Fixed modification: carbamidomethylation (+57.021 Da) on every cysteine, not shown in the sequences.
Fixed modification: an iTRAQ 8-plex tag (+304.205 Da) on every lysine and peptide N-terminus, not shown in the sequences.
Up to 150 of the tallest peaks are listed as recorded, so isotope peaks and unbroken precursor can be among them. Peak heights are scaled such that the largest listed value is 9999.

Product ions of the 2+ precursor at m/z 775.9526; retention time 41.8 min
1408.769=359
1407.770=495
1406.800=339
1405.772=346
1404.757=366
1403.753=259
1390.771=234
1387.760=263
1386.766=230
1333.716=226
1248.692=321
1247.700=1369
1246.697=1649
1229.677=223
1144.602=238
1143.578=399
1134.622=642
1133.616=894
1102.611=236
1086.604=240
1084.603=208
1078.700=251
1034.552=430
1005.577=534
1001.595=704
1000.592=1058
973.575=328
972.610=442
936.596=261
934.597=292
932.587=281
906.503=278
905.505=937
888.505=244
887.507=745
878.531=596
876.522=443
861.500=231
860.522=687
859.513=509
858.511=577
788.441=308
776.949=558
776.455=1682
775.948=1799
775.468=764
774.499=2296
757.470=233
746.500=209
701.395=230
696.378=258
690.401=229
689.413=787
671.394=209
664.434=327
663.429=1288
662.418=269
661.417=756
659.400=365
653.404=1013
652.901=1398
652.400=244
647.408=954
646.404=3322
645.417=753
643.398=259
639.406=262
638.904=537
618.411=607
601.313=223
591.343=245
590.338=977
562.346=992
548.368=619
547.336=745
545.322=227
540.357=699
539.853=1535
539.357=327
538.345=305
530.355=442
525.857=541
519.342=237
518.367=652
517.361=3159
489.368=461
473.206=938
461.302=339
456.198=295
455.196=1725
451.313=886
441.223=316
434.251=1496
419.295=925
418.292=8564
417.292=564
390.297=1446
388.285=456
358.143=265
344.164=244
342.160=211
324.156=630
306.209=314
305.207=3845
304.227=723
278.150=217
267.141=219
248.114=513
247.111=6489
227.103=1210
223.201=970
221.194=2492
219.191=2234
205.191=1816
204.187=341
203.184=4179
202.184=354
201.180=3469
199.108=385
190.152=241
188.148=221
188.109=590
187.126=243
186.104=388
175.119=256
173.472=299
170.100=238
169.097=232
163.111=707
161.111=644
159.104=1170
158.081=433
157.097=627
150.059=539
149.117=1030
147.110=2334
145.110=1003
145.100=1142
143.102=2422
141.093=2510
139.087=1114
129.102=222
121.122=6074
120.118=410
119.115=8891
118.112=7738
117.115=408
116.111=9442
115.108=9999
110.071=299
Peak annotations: 115.108 = reporter, 116.111 = reporter, 117.115 = reporter, 118.112 = reporter, 119.115 = reporter, 120.118 = reporter, 121.122 = reporter, 150.059 = y1, 247.111 = y2, 248.114 = y2 13C, 324.156 = internal PEP, 358.143 = y3-H2O, 390.297 = a1, 418.292 = b1, 419.295 = b1 13C, 455.196 = y4-H2O, 456.198 = y4-H2O 13C, 473.206 = y4, 489.368 = a2, 517.361 = b2, 518.367 = b2 13C, 539.853 = b4++, 540.357 = b4++ 13C, 618.411 = a3, 646.404 = b3, 647.408 = b3 13C, 652.901 = b6++, 653.404 = b6++ 13C, 659.400 = internal EKP, 661.417 = internal VEK, 662.418 = internal VEK 13C, 788.441 = internal EKPE, 887.507 = y5-H2O, 888.505 = y5-H2O 13C, 905.505 = y5, 906.503 = y5 13C, 1034.552 = y6, 1078.700 = b4, 1133.616 = y7, 1134.622 = y7 13C
Assignment: IVEKPEPM - firm, 98%
Mods: only the fixed ones
Monoisotopic mass: 1549.8999 Da
Bond coverage: 6 of 7
Protein's organism: Sus scrofa
Order not fixed by the main ion series: P5-E6

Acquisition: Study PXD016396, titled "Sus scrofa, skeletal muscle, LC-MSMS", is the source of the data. The biological source of the sample is Sus scrofa domesticus. Sample conditions: run type: fraction series; strain: Duroc x Landrace x Large White crossbred; material: longissimus dorsi skeletal muscle; multiplexed diets: control (1.31% lysine), lysine deficiency (0.83% lysine), lysine rescue, pooled reference; fraction: 10. Proteins were digested with trypsin. Instrument: Orbitrap Fusion (fragmentation by HCD).